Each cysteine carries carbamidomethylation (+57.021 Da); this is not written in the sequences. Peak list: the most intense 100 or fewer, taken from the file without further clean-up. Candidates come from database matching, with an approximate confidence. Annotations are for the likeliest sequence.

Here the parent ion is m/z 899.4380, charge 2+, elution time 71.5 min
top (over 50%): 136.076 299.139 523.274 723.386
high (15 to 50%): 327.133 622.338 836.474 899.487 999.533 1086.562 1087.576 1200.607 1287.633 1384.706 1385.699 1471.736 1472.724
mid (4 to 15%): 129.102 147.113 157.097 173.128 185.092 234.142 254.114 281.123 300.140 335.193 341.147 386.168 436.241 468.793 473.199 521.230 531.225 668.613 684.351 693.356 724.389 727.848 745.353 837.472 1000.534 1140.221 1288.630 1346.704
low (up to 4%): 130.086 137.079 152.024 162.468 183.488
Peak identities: 147.113 y1 +K; 335.193 y3 +ST; 436.241 y4 +T; 523.274 y5 +S; 622.338 y6 +V; 723.386 y7 +T; 836.474 y8 +I; 999.533 y9 +Y; 1086.562 y10 +S; 1200.607 y11 +N; 1287.633 y12 +S; 1384.706 y13 +P; 1471.736 y14 +S; 327.133 b2 +YY; 129.102 y1-H2O; 130.086 y1-NH3; 684.351 y13-NH3++; 727.848 y14-NH3++; 299.139 a2; 386.168 a3; 157.097 internal SP-CO; 185.092 internal SP; 136.076 immonium Y; 137.079 immonium Y isotope; 300.140 a2 isotope; 724.389 y7 isotope; 837.472 y8 isotope; 1000.534 y9 isotope; 1288.630 y12 isotope; 1385.699 y13 isotope
Assignment: YYSPSNSYITVSTSTK
Confidence: high
Modifications: none | Elemental formula: C80H120N18O29 | Calculated mass: 1796.8469 Da | Mass error: +8.1 ppm | Bond coverage: 13 of 15 | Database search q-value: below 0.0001 | From protein: CD109 (MEDL_2887, A0A8S3PUP2) | Protein positions: 480-495 | Protein's organism: Mytilus edulis

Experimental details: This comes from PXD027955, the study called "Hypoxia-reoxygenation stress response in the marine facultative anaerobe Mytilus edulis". The specimen is from Mytilus edulis. Recorded for this sample: material: digestive gland mitochondria; extract: phosphoprotein enrichment; treatment: normoxic control. The protein sample was treated with trypsin for digestion. Instrument = Q Exactive.